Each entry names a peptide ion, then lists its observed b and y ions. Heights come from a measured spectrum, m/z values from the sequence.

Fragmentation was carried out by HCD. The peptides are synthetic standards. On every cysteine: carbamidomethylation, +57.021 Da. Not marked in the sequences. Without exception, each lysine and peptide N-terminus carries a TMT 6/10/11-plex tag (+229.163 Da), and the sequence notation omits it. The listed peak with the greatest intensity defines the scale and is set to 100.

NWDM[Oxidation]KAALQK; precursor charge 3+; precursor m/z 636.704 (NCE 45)
344.21, int 85 b1+
376.28, int 64 y1+
504.33, int 47 y2+
530.29, int 20 b2+
558.88, int 19 y6++
617.42, int 35 y3+
645.32, int 100 b3+
688.46, int 36 y4+
759.49, int 37 y5+
1532.83, int 10 b9+

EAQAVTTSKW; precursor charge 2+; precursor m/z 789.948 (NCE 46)
205.10, int 2 y1+
359.21, int 83 b1+
430.25, int 57 b2+
558.31, int 100 b3+
562.36, int 10 y2+
629.35, int 62 b4+
649.39, int 10 y3+
728.41, int 21 b5+
750.43, int 7 y4+
829.46, int 7 b6+
851.48, int 8 y5+
950.55, int 3 y6+
1021.59, int 2 y7+

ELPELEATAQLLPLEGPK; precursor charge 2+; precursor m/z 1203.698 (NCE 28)
359.21, int 13 b1+
376.28, int 2 y1+
472.30, int 43 b2+
473.33, int 13 y2+
530.35, int 46 y3+
659.39, int 10 y4+
698.39, int 9 b4+
772.48, int 2 y5+
811.48, int 11 b5+
869.53, int 100 y6+
940.52, int 16 b6+
968.05, int 5 y16++
982.61, int 23 y7+
1011.56, int 10 b7+
1024.60, int 3 y17++
1095.70, int 10 y8+
1112.60, int 10 b8+
1183.64, int 11 b9+
1223.76, int 10 y9+
1294.79, int 9 y10+
1311.70, int 14 b10+
1395.84, int 7 y11+
1424.78, int 20 b11+
1466.88, int 7 y12+
1537.87, int 34 b12+
1595.92, int 4 y13+
1709.00, int 1 y14+
1748.00, int 2 b14+
1877.05, int 3 b15+
1935.10, int 6 y16+

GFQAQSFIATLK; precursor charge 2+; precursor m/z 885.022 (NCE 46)
287.19, int 72 b1+
376.28, int 51 y1+
434.26, int 70 b2+
489.36, int 21 y2+
562.32, int 100 b3+
590.41, int 16 y3+
633.36, int 47 b4+
661.44, int 16 y4+
761.41, int 47 b5+
774.53, int 5 y5+
848.45, int 38 b6+
921.60, int 2 y6+
995.51, int 15 b7+
1008.63, int 2 y7+
1108.60, int 6 b8+
1179.64, int 3 b9+

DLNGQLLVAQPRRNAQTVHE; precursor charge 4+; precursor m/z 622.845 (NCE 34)
148.06, int 48 y1+
285.12, int 77 y2+
345.20, int 59 b1+
384.19, int 4 y3+
458.28, int 71 b2+
485.24, int 3 y4+
540.30, int 16 y14+++
564.34, int 4 b13+++
572.32, int 52 b3+
577.99, int 10 y15+++
602.35, int 8 b14+++
604.32, int 11 y10++
629.35, int 61 b4+
702.40, int 46 b17+++
703.87, int 36 y12++
735.42, int 66 b18+++
753.40, int 84 y13++
757.40, int 93 b5+
781.11, int 35 b19+++
809.94, int 100 y14++
866.48, int 61 y15++
870.49, int 27 b6+
930.51, int 5 y16++
959.02, int 7 y17++
983.57, int 10 b7+
1016.05, int 5 y18++